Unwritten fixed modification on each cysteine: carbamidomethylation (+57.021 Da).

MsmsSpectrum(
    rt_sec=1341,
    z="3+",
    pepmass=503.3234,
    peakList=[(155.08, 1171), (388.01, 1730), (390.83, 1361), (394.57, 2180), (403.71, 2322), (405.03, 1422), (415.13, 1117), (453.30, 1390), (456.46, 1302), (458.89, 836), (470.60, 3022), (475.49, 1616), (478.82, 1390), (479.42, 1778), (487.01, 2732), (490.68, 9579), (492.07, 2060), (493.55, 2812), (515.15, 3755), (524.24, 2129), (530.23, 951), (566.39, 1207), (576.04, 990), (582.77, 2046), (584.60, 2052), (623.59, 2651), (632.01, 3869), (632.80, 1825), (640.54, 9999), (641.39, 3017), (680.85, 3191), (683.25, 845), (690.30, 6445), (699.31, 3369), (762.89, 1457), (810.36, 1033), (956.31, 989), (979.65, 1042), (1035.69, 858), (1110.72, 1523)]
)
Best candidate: KVIGPGKEAIVAVVK (prob. 99%)
Mods: none; Bond coverage: 10 of 14; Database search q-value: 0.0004; Species: Trichococcus patagoniensis; Measured neutral mass: 1506.948 Da
Peak annotations: 640.54: y13++ | 690.30: y14++ | 632.01: b13++ | 515.15: y5 | 699.31: y7 | 524.24: a6 | 584.60: y12++ | 582.77: b12++ | 1110.72: y11 | 405.03: b8++ | 478.82: y9++ | 415.13: y8++

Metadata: Sample organism: Trichococcus patagoniensis. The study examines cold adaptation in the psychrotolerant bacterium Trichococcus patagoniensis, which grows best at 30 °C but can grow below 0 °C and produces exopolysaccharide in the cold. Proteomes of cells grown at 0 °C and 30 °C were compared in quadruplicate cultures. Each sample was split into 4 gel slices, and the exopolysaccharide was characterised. Recorded for this sample: strain: DSM 18806T; material: cells; treatment: growth at 30 °C; extract: French press lysate, in-gel tryptic digest; fraction: gel slice c. Proteins were subjected to digestion with trypsin. Mass spectrometer LTQ Orbitrap, fragmentation CID. Low-resolution MS/MS; allow 0.5 m/z on fragment masses.